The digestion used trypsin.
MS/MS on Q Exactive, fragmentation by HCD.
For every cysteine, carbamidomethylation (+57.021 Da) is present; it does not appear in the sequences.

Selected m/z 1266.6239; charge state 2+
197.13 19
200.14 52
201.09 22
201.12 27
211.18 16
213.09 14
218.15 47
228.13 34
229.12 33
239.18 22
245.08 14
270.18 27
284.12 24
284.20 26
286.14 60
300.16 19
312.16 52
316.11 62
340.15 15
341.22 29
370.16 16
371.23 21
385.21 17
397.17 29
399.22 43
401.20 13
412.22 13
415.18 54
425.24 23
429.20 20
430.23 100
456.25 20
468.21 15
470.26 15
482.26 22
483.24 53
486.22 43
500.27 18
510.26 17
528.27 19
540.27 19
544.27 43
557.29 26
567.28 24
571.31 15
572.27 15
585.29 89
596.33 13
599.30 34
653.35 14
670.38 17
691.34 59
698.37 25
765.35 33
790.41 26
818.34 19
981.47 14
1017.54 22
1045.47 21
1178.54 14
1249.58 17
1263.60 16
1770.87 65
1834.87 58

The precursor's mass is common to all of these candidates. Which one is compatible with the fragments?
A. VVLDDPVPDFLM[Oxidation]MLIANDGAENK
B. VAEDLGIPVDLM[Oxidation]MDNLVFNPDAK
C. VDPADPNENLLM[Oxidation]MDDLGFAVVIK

VAEDLGIPVDLM[Oxidation]MDNLVFNPDAK, candidate B. b and y ions that find a matching peak: 0 for A, 13 for B and 1 for C.

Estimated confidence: fairly confident
Fragment ions: 218.15 = y(2) | 430.23 = y(4) | 544.27 = y(5) | 691.34 = y(6) | 790.41 = y(7) | 1017.54 = y(9) | 1263.60 = y(11) | 1834.87 = y(16) | 300.16 = b(3) | 415.18 = b(4) | 528.27 = b(5) | 585.29 = b(6) | 698.37 = b(7) | 200.14 = y(2)-H2O | 201.12 = y(2)-NH3 | 412.22 = y(4)-H2O | 1770.87 = y(16)-CH4SO | 397.17 = b(4)-H2O | 510.26 = b(5)-H2O | 567.28 = b(6)-H2O | 500.27 = a(5) | 557.29 = a(6) | 670.38 = a(7) | 284.12 = internal PDA | 284.20 = internal LGI | 286.14 = internal DLG | 312.16 = internal PVD | 316.11 = internal AED | 399.22 = internal DLGI | 425.24 = internal IPVD | 429.20 = internal AEDL | 572.27 = internal PVDLM[Oxidation]